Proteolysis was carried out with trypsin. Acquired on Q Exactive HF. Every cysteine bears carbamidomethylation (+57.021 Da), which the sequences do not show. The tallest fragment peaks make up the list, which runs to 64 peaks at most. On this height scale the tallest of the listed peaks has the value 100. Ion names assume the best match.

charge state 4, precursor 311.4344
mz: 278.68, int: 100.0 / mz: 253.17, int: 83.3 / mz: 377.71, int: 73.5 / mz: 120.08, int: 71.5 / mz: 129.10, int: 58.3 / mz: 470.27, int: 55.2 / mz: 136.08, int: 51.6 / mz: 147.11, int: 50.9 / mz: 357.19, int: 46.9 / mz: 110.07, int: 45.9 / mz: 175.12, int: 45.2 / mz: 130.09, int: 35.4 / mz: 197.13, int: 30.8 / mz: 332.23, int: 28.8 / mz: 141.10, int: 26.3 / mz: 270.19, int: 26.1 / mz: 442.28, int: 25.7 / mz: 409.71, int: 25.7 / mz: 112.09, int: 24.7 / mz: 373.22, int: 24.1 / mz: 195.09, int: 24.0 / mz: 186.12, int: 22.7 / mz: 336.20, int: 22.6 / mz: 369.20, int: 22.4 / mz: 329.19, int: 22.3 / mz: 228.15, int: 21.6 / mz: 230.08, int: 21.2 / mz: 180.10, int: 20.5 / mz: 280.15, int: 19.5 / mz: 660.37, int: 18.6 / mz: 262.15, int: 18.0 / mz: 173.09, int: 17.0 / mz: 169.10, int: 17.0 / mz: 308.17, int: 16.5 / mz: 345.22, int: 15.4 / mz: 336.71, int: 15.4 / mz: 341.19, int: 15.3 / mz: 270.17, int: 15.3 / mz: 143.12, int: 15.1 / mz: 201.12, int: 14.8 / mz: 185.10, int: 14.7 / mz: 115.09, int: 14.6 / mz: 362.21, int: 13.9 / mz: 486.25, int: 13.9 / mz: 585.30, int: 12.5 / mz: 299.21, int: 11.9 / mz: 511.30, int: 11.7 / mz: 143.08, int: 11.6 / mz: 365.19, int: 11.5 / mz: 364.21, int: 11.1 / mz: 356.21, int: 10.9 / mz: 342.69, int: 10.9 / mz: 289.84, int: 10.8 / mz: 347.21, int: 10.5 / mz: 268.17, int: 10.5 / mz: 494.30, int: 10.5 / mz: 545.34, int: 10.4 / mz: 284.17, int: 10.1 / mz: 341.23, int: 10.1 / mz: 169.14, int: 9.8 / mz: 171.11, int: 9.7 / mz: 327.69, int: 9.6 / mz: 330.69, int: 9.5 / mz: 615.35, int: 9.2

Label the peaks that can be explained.
y1 +K = 147.11 | y5 = 660.37 | y5++ = 330.69 | b2 +RA = 228.15 | b3 +E = 357.19 | b4 +L = 470.27 | y1-H2O = 129.10 | y1-NH3 = 130.09 | a3 = 329.19 | a4 = 442.28 | immonium R-NH3 = 112.09

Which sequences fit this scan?
RAELILERDK, very strong

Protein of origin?
Adenylate kinase 9 (AK9, Q5TCS8), residues 1198 to 1207.

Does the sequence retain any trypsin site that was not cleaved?
The missed-cleavage count is 2, with no cut after R1 and R8.

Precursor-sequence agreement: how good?
The error is -0.6 ppm, given a calculated m/z of 311.4346.

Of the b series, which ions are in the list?
b2, b3 and b4.